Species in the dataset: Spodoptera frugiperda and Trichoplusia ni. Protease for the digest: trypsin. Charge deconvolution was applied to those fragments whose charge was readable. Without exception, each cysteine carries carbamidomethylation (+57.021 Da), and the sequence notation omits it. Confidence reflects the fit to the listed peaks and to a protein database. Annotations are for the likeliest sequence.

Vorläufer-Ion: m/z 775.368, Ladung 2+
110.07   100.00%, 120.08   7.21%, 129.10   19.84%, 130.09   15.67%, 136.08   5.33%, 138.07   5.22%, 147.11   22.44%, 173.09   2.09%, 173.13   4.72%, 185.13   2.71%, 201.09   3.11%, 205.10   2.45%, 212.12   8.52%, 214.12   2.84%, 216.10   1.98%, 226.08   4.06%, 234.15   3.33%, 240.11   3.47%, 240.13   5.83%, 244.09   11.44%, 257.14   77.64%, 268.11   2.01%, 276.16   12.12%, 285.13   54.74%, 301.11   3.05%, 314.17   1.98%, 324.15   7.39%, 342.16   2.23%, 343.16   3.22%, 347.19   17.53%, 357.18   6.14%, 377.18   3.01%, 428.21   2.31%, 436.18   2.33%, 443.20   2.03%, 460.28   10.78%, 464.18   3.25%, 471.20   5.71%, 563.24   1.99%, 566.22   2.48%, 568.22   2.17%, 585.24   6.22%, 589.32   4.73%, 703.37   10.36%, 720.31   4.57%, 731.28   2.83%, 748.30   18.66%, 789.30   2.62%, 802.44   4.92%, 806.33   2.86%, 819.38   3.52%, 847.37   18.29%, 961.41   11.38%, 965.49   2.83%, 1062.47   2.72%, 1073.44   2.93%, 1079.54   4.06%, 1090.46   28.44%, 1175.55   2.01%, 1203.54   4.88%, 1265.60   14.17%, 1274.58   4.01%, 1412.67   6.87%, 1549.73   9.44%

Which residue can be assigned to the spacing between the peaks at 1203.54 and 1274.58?
The difference is 71.04, which corresponds to alanine (A), residue mass 71.04.

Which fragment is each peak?
147.11 -> y1 +K, 276.16 -> y2 +E, 347.19 -> y3 +A, 460.28 -> y4 +L, 589.32 -> y5 +E, 703.37 -> y6 +N, 965.49 -> y8 +YV, 1079.54 -> y9 +N, 1265.60 -> y11 +GE, 1412.67 -> y12 +F, 285.13 -> b2 +HF, 342.16 -> b3 +G, 471.20 -> b4 +E, 585.24 -> b5 +N, 748.30 -> b6 +Y, 847.37 -> b7 +V, 961.41 -> b8 +N, 1090.46 -> b9 +E, 1203.54 -> b10 +L, 1274.58 -> b11 +A, 129.10 -> y1-H2O, 130.09 -> y1-NH3, 324.15 -> b3-H2O, 568.22 -> b5-NH3, 731.28 -> b6-NH3, 257.14 -> a2, 443.20 -> a4, 720.31 -> a6, 819.38 -> a7, 1175.55 -> a10, 1549.73 -> precursor, 173.09 -> AE-CO internal, 185.13 -> LA internal, 201.09 -> AE internal, 205.10 -> FG internal, 214.12 -> VN internal, 216.10 -> EN-CO internal, 226.08 -> EN-H2O internal, 244.09 -> EN internal, 301.11 -> GEN internal, 314.17 -> ELA internal, 343.16 -> VNE internal, 357.18 -> NEL internal, 377.18 -> NYV internal, 428.21 -> NELA internal, 464.18 -> GENY internal, 110.07 -> imm. H, 120.08 -> imm. F, 136.08 -> imm. Y

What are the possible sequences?
HFGENYVNELAEK [99%]

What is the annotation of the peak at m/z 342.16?
At m/z 342.16 the ion is b3, which denotes the first 3 residues (HFG), charge 1+.

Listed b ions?
b2, b3, b4, b5, b6, b7, b8, b9, b10 and b11.

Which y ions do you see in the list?
y1, y2, y3, y4, y5, y6, y8, y9, y11 and y12.